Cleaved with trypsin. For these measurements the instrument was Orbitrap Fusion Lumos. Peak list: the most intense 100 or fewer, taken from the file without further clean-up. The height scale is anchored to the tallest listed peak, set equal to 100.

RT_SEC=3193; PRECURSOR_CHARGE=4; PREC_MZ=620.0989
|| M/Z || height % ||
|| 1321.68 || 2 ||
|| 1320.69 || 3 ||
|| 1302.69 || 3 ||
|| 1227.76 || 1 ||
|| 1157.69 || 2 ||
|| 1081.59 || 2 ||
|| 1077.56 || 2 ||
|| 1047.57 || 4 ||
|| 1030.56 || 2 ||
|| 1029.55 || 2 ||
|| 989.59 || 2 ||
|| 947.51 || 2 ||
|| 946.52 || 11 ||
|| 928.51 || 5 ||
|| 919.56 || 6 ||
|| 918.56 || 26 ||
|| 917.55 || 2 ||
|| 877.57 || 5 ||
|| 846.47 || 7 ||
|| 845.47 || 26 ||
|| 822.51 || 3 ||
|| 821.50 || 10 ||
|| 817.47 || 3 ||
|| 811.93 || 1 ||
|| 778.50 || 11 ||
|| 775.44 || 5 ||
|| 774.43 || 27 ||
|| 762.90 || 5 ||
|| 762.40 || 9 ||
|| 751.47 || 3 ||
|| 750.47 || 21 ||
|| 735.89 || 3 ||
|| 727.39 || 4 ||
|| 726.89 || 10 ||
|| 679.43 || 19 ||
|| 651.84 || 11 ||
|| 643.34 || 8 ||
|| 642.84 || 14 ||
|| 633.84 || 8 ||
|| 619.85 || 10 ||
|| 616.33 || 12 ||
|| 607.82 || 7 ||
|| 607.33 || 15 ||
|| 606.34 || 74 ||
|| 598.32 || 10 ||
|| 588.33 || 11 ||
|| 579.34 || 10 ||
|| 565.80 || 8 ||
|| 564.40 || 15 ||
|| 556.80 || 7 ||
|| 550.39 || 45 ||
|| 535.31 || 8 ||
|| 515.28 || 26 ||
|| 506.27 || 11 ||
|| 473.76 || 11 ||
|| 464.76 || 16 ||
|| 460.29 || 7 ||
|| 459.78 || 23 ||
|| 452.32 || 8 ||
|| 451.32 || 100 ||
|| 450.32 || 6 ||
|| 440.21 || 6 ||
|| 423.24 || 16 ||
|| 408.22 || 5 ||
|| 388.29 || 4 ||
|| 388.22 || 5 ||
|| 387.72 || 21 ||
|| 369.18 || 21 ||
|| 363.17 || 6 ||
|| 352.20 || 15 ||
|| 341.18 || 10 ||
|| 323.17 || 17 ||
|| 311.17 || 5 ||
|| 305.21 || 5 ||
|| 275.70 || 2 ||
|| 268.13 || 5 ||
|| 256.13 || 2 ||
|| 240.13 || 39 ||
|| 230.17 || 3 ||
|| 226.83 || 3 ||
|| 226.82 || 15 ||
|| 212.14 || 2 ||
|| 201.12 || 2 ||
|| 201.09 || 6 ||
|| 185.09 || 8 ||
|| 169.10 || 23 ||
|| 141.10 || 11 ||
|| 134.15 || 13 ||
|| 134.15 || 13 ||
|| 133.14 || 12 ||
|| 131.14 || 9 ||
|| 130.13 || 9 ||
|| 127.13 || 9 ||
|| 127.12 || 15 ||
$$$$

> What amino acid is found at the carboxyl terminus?
Lysine (K).

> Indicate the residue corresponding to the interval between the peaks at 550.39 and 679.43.
The residue mass of glutamate (E) is 129.04, which matches the gap of 129.04.

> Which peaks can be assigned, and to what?
y1 +K(+304.21) 451.32
y2 +V 550.39
y2^2 275.70
y3 +E 679.43
y4 +A 750.47
y5 +A 821.50
y6 +P 918.56
y6^2 459.78
y7 +A 989.59
y9 +PA 1157.69
y9^2 579.34
b2 +(+304.21)-ET 535.31
b3 +A 606.34
b5 +PA 774.43
b6 +A 845.47
b7 +T 946.52
b8 +T 1047.57
b11 +TTA 1320.69
b3-18 588.33
b7-18 928.51
b8-18 1029.55
b11-18 1302.69
a6 817.47
int(AP-28) 141.10
int(AP) 169.10
int(AE) 201.09
int(APA) 240.13
int(APAA) 311.17
int(TAPA) 341.18
int(PAAE) 369.18
int(PAAPA) 408.22
intact tag 305.21
reporter 127.12
reporter 127.13
reporter 130.13
reporter 131.14
reporter 133.14
reporter 134.15
reporter 134.15
y1 13C 452.32
y6^2 13C 460.29
y4 13C 751.47
b5 13C 775.44
y5 13C 822.51
b6 13C 846.47
y6 13C 919.56
b7 13C 947.51
b8-18 13C 1030.56

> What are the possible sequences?
(+304.21)-ETAPAATTTTAPAAPAAEVK(+304.21)
Reliability: 0.99

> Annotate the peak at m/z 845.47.
For m/z 845.47, the assignment is b6: the first 6 residues (ETAPAA), charge 1+.